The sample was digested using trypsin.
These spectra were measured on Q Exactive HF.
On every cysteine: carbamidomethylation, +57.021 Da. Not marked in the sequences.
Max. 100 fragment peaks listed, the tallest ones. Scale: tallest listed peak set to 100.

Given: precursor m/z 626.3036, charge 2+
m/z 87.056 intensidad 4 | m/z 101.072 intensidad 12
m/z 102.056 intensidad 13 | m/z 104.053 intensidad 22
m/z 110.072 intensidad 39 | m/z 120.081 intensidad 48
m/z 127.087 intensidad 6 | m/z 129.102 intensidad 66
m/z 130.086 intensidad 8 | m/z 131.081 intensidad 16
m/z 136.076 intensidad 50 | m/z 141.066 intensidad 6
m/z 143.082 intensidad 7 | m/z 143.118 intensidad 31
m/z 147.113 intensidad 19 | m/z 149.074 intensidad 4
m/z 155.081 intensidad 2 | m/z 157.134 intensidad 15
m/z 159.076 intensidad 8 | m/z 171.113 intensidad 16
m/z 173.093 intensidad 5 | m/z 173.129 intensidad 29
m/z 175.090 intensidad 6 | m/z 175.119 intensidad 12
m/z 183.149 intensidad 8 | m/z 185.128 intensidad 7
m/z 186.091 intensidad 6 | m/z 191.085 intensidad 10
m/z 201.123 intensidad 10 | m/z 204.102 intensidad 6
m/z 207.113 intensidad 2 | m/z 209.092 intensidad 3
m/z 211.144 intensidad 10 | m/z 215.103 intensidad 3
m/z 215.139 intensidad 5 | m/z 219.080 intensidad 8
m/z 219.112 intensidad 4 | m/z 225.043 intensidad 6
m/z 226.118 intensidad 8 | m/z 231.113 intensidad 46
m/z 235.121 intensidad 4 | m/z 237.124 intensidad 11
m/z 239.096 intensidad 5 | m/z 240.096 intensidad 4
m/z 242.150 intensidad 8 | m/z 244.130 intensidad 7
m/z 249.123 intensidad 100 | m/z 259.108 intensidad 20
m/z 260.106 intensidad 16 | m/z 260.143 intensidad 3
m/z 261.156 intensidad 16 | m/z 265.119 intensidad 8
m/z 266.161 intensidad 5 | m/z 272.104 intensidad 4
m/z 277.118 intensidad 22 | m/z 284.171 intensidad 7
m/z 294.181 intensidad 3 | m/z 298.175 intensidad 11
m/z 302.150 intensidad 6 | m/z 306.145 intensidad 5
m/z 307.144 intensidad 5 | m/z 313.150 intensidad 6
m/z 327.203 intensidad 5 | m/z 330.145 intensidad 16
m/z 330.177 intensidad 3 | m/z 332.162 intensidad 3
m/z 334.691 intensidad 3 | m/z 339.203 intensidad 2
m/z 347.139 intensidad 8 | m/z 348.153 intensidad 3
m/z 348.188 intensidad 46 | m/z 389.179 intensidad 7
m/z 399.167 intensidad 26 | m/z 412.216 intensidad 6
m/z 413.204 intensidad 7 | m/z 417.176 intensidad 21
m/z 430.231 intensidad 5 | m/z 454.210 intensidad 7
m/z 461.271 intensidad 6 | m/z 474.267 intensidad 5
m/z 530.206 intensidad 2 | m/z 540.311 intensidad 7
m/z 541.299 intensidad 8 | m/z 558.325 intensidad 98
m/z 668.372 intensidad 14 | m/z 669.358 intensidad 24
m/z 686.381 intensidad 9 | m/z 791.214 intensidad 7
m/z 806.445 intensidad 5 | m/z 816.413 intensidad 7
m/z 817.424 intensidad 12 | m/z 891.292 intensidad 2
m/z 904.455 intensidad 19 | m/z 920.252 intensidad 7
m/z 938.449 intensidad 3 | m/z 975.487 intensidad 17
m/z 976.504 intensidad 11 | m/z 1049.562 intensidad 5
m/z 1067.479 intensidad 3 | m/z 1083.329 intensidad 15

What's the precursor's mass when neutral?
The m/z less the proton mass (1.00728), all multiplied by 2, is 1250.593 Da.

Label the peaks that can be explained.
147.113: y1, 261.156: y2, 348.188: y3, 461.271: y4, 558.325: y5, 686.381: y6, 817.424: y7, 904.455: y8, 975.487: y9, 277.118: b2, 348.153: b3, 129.102: y1-H2O, 130.086: y1-NH3, 244.130: y2-NH3, 330.177: y3-H2O, 540.311: y5-H2O, 541.299: y5-NH3, 668.372: y6-H2O, 669.358: y6-NH3, 334.691: y6-H2O++, 259.108: b2-H2O, 330.145: b3-H2O, 417.176: b4-H2O, 102.056: a1, 249.123: a2, 131.081: int(AS-CO), 141.066: int(AS-H2O), 159.076: int(AS), 173.129: int(LS-CO), 183.149: int(PL-CO), 191.085: int(SM-CO), 201.123: int(LS), 211.144: int(PL), 219.080: int(SM), 219.112: int(FA), 226.118: int(QP), 260.106: int(MQ), 298.175: int(PLS), 306.145: int(FAS), 339.203: int(QPL), 347.139: int(SMQ), 412.216: int(PLSN), 87.056: immonium N, 101.072: immonium Q, 104.053: immonium M, 120.081: immonium F

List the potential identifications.
- EFASMQPLSNK (prob. 0.99)

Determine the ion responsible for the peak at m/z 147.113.
mz=147.113; ion=y1; description=the last residue (K), charge 1+

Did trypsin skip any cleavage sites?
None present.

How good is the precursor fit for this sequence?
The m/z calculates to 626.3055, so the error is -3.1 ppm.

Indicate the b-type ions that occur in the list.
b2 and b3.